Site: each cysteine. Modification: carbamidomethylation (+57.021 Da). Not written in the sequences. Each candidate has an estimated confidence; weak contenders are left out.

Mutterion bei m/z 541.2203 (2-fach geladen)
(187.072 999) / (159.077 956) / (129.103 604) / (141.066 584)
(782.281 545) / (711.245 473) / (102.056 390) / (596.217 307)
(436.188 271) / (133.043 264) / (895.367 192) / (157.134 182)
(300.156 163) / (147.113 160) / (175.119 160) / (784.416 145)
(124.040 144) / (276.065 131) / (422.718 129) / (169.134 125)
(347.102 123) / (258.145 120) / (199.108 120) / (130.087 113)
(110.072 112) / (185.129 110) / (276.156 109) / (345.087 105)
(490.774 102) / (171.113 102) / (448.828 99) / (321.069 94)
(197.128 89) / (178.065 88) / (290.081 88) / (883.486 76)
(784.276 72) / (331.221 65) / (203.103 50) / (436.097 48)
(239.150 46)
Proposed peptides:
1) GELADCCEK, probability 0.99
PTMs: only the fixed ones; Theoretical neutral mass: 1080.4216 Da; Intensity explained: 73%; Bonds covered: 7 of 8; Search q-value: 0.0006; From protein: Albumin (ALB, P35747); Position in protein: 109-117; Observed mass: 1080.426 Da; Order not fixed by the main ion series: G1-E2
Fragment assignments:
(187.072 999) b2 / (159.077 956) a2 / (129.103 604) y1-H2O / (141.066 584) ?
(782.281 545) y6 / (711.245 473) y5 / (102.056 390) Imm-E / (596.217 307) y4
(436.188 271) y3 / (133.043 264) Imm-C(cam) / (895.367 192) y7 / (157.134 182) internal LA-CO
(300.156 163) b3 / (147.113 160) y1 / (175.119 160) ? / (784.416 145) ?
(124.040 144) ? / (276.065 131) internal DC / (422.718 129) ? / (169.134 125) ?
(347.102 123) internal ADC / (258.145 120) y2-H2O / (199.108 120) ? / (130.087 113) y1-NH3
(110.072 112) ? / (185.129 110) internal LA / (276.156 109) y2 / (345.087 105) ?
(490.774 102) ? / (171.113 102) ? / (448.828 99) ? / (321.069 94) internal CC
(197.128 89) ? / (178.065 88) ? / (290.081 88) internal CE / (883.486 76) ?
(784.276 72) ? / (331.221 65) ? / (203.103 50) ? / (436.097 48) internal DCC
(239.150 46) ?

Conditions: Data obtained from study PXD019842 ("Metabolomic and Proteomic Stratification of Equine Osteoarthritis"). The sample analysed here came from Equus caballus. Recorded for this sample: material: synovial fluid; extract: native (no depletion). Cleaved with trypsin. Source instrument: Q Exactive.